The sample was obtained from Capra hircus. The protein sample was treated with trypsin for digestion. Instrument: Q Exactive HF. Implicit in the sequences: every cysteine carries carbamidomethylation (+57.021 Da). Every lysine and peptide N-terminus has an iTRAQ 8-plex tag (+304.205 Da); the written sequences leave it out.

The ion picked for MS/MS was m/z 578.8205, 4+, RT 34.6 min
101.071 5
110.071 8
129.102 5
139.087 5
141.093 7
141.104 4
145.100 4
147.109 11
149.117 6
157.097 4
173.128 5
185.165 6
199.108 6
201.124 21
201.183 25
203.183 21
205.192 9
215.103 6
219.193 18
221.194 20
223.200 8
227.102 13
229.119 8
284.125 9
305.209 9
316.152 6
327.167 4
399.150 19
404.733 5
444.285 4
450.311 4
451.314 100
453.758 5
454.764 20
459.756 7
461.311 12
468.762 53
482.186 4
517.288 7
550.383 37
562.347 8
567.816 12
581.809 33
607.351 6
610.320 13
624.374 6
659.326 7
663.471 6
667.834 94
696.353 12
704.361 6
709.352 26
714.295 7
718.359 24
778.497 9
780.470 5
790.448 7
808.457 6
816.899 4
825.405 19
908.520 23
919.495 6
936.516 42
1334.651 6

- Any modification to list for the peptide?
  No, nothing to report.

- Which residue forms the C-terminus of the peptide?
  Lysine [K].

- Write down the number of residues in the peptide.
  15 residues.

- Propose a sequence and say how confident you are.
  RYPSQPEGDTVDLVK
Chance of being right: 99%

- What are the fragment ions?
  imm Q = 101.07 | internal-TV-CO = 173.13 | internal-PE-CO = 199.11 | internal-TV = 201.12 | internal-VD = 215.10 | internal-PE = 227.10 | internal-DL = 229.12 | internal-PEG = 284.13 | whole tag = 305.21 | internal-PEGD = 399.15 | b(4)^2 = 404.73 | y(1) = 451.31 | b(5)-H2O^2 = 459.76 | b(1) = 461.31 | b(5)^2 = 468.76 | b(6)^2 = 517.29 | y(2) = 550.38 | b(7)^2 = 581.81 | b(2)-NH3 = 607.35 | b(8)^2 = 610.32 | b(2) = 624.37 | b(9)-NH3^2 = 659.33 | y(3) = 663.47 | b(9)^2 = 667.83 | b(10)-H2O^2 = 709.35 | b(10)^2 = 718.36 | y(4) = 778.50 | b(4)-H2O = 790.45 | b(4) = 808.46 | b(12)-NH3^2 = 816.90 | b(12)^2 = 825.41 | a(5) = 908.52 | b(5)-NH3 = 919.50 | b(5) = 936.52 | b(9) = 1334.65

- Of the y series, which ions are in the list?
  y1, y2, y3 and y4.

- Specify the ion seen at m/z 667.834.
  The annotation at m/z 667.834 is b(9)^2, which stands for the first 9 residues (RYPSQPEGD), charge 2+.

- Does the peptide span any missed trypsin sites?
  1 altogether: after R1.